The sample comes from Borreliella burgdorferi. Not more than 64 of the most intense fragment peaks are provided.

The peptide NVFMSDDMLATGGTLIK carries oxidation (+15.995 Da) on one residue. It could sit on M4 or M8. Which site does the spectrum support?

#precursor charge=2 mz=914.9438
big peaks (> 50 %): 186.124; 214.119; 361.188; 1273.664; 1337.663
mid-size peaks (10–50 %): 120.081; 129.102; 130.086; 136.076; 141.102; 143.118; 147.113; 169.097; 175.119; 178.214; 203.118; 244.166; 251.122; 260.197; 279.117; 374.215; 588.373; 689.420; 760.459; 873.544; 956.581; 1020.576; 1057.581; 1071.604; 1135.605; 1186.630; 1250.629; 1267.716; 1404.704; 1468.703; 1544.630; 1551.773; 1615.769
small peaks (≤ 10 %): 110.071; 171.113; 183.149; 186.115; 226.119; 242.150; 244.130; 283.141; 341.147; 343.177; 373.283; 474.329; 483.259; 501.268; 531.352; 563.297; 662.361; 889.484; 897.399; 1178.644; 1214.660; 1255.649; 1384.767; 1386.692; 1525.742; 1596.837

The evidence from y10+ at 1020.576, y12+ at 1250.629 and y13+ at 1337.663 fits M8 and not M4. The modified site is M8, giving NVFMSDDM[Oxidation]LATGGTLIK.

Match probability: 99%
Assignments: {"120.081": "imm F", "129.102": "y1-H2O+", "130.086": "y1-NH3+", "147.113": "y1+", "186.124": "a2+", "214.119": "b2+", "251.122": "int(FM-CO)", "260.197": "y2+", "279.117": "int(FM)", "343.177": "b3-H2O+", "361.188": "b3+", "373.283": "y3+", "474.329": "y4+", "531.352": "y5+", "588.373": "y6+", "689.420": "y7+", "760.459": "y8+", "873.544": "y9+", "956.581": "y10-CH4SO+", "1020.576": "y10+", "1071.604": "y11-CH4SO+", "1135.605": "y11+", "1186.630": "y12-CH4SO+", "1250.629": "y12+", "1273.664": "y13-CH4SO+", "1337.663": "y13+", "1404.704": "y14-CH4SO+", "1468.703": "y14+", "1551.773": "y15-CH4SO+", "1615.769": "y15+"}